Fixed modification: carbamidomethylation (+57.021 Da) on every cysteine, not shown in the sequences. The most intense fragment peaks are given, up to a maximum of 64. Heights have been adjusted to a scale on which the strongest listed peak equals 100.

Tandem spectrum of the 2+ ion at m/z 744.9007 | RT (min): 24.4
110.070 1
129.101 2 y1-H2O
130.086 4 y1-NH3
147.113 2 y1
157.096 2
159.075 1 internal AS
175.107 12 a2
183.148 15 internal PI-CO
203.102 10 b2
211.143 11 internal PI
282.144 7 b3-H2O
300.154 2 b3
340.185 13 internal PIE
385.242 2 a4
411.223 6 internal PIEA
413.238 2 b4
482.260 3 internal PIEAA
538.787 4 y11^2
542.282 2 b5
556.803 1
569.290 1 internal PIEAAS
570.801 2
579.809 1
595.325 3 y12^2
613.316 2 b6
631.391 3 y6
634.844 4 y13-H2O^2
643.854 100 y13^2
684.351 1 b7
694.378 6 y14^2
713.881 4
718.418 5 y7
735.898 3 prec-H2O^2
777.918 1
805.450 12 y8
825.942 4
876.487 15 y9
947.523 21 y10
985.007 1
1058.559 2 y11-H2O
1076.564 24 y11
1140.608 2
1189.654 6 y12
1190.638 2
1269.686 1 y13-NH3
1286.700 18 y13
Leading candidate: TTPIEAASSGTRGLK
Estimated confidence: 0.99
Theoretical neutral mass: 1487.7944 Da | Protein match: Hematopoietic lineage cell-specific protein (HCLS1, P14317) | Species: Homo sapiens | Observed mass: 1487.787 Da | Order taken from the database: G10-L14

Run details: In terms of species, the sample is from Homo sapiens. Proteins were cut into peptides with trypsin. These are HCD spectra.